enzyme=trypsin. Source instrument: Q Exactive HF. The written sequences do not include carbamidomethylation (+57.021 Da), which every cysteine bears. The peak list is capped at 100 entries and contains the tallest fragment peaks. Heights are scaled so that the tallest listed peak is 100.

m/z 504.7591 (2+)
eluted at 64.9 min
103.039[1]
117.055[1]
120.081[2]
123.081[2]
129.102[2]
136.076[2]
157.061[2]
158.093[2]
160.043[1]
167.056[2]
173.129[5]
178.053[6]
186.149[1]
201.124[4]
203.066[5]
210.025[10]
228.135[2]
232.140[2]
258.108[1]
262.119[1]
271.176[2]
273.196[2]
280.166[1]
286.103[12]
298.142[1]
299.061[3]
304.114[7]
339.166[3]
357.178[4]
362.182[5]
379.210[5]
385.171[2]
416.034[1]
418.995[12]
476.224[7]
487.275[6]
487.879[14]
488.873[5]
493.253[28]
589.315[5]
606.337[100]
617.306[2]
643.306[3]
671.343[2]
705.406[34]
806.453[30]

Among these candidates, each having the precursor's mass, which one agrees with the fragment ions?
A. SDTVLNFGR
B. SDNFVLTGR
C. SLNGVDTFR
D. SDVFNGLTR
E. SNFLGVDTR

(A)

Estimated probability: 99%
Fragment assignments:
immonium F	120.081
y1-NH3	158.093
internal-TV-CO	173.129
internal-TV	201.124
b2	203.066
internal-LN	228.135
y2	232.140
internal-NF	262.119
b3-H2O	286.103
b3	304.114
y3-NH3	362.182
y3	379.210
b4-H2O	385.171
y4-NH3	476.224
y4	493.253
y5-NH3	589.315
y5	606.337
y6	705.406
y7	806.453